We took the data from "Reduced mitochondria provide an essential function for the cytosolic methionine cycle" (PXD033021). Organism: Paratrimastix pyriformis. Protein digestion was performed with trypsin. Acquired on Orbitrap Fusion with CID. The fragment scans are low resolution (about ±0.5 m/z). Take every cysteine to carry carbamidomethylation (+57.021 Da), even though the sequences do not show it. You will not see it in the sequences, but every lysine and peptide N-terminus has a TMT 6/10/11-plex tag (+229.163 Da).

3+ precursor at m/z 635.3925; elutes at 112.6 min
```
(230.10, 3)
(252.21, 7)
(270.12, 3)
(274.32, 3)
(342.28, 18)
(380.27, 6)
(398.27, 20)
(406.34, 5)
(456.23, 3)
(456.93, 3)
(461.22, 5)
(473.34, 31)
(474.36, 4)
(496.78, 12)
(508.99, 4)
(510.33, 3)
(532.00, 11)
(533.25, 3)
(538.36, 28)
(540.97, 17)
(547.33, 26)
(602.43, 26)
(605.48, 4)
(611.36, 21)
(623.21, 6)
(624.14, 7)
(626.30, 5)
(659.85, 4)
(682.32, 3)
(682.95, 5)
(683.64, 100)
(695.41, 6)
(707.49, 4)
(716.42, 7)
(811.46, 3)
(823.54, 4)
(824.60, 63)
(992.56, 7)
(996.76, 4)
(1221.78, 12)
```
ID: LLPAAEPATQPLPK 0.99
Modified residues: only the fixed ones | Chemical formula: C83[13C]8H152N18[15N]2O23 | Share of listed intensity explained: 81% | Bond coverage: 8 of 13 | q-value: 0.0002 | Stretches of unproven order: L1-A5, P13-K14
Ions assigned:
342.28,y4(2+)
406.34,y5(2+)
456.93,y6(2+)
461.22,b7(2+)
473.34,y2
474.36,y2+i
496.78,b8(2+)
532.00,y8-18(2+)
538.36,b9-18(2+)
540.97,y8(2+)
547.33,b9(2+)
602.43,b10-18(2+)
605.48,y9(2+)
611.36,b10(2+)
659.85,b11(2+)
683.64,y4
695.41,b5
707.49,b12-18(2+)
811.46,y5
824.60,b6
992.56,b8
1221.78,b10